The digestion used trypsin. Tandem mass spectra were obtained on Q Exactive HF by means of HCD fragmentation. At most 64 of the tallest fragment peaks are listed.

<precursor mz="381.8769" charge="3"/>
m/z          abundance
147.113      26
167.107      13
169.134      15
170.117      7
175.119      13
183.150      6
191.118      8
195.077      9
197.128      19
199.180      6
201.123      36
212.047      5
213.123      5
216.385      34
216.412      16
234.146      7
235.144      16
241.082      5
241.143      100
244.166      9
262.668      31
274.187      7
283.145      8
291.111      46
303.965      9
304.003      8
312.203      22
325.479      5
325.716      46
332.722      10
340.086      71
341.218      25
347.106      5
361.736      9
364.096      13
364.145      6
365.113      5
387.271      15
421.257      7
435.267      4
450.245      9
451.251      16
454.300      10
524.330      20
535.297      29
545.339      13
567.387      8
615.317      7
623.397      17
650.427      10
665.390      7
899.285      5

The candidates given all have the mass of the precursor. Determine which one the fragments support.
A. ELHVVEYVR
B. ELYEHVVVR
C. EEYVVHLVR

C: EEYVVHLVR. The number of matched b and y ions is 3 for A, 3 for B and 8 for C.

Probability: 99%
Assigned peaks: y1 175.119; b2-H2O 241.082; y4^2 262.668; y2 274.187; y5^2 312.203; y6^2 361.736; y3 387.271; y4 524.330; y5 623.397